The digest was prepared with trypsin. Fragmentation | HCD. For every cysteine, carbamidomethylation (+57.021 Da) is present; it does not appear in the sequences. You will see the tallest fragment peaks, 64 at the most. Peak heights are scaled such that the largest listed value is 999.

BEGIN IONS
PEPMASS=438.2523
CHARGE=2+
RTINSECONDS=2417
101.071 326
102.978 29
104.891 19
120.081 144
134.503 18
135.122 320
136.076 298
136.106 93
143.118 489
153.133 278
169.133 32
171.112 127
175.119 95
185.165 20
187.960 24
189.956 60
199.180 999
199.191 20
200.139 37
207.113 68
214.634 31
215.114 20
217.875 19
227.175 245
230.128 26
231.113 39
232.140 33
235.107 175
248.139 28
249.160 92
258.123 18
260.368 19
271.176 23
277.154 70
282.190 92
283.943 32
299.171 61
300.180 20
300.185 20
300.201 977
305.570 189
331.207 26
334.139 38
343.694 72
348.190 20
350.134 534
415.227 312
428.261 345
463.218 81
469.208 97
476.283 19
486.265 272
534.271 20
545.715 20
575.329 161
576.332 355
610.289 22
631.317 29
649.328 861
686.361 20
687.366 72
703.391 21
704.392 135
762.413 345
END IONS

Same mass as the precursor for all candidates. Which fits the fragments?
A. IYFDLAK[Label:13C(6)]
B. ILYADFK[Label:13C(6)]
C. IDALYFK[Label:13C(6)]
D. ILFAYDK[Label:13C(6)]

B, which is ILYADFK[Label:13C(6)]. b and y ion matches: 4 for A, 7 for B, 3 for C and 4 for D.

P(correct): 99%
Identified fragments: 199.180: a2, 300.201: y2, 649.328: y5, 350.134: int. YAD, 762.413: y6, 135.122: y1-H2O, 415.227: y3, 136.076: Y immonium, 153.133: y1, 486.265: y4, 227.175: b2, 235.107: int. YA, 120.081: F immonium, 136.106: y1-NH3, 282.190: y2-H2O, 249.160: int. LY-CO, 463.218: int. LYAD, 277.154: int. LY, 207.113: int. YA-CO, 334.139: int. ADF, 631.317: y5-H2O, 348.190: int. LYA